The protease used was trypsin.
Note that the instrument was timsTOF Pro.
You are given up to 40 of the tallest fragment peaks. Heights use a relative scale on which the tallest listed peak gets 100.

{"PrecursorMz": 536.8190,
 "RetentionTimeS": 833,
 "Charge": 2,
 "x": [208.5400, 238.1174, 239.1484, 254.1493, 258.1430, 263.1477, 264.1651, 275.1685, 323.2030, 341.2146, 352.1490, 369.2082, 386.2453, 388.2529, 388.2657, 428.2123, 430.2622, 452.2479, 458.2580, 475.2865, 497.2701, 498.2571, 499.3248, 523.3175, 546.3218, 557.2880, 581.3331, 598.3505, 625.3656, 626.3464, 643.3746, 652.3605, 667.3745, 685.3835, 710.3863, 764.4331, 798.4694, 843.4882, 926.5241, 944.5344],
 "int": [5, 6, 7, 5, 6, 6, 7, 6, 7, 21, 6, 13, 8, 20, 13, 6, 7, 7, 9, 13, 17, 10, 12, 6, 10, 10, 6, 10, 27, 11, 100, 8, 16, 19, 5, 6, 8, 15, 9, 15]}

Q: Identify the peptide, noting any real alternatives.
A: KTSIPASLQK
Confidence: 99%

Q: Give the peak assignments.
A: {"y6": 643.3746, "y6-H2O": 625.3656, "y3": 388.2529, "b7": 685.3835, "int(PASLQ)": 497.2701, "b7-H2O": 667.3745, "y8": 843.4882, "y9": 944.5344, "y4": 475.2865, "int(SIPA)": 369.2082, "y6-NH3": 626.3464, "b6": 598.3505, "y5": 546.3218, "y4-NH3": 458.2580, "b9": 926.5241, "b8": 798.4694, "b5^2": 264.1651, "b4": 430.2622, "b6-NH3": 581.3331, "y2": 275.1685, "y2-NH3": 258.1430}

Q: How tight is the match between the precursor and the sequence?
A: That is an error of -5.0 ppm, since the calculated m/z is 536.8217.

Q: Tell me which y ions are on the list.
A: y2, y3, y4, y5, y6, y8 and y9.